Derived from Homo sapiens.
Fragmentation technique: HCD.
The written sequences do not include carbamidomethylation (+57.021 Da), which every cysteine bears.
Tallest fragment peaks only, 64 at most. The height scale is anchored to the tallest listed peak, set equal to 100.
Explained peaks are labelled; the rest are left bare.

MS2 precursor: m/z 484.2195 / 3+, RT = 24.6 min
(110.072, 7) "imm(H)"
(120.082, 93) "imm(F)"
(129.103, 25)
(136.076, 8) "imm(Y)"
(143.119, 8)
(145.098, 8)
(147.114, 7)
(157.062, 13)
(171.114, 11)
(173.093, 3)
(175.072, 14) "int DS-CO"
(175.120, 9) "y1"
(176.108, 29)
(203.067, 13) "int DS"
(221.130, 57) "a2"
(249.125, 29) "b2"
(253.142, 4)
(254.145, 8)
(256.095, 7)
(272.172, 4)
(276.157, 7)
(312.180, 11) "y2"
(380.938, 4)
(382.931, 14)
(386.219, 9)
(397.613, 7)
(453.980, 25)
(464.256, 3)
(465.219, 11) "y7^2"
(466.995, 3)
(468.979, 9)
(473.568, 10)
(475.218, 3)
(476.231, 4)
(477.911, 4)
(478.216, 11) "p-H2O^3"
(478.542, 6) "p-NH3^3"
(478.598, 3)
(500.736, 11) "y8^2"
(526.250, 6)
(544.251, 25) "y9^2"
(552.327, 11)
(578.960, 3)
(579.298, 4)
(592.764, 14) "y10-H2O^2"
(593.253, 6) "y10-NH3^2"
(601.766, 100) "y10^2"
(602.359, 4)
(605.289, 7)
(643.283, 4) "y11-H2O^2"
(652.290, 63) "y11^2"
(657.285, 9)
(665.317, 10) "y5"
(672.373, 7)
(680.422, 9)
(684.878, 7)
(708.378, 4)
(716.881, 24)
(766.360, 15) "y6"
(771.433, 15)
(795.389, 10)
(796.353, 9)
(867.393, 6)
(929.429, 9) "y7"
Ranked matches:
1. FTDSAYTSHEHR - 0.99
Monoisotopic mass: 1449.6273 Da
Share of listed intensity explained: 59%
Bonds covered: 9 of 11
Protein's organism: Homo sapiens
Measured neutral mass: 1449.637 Da
Order not fixed by the main ion series: S8-E10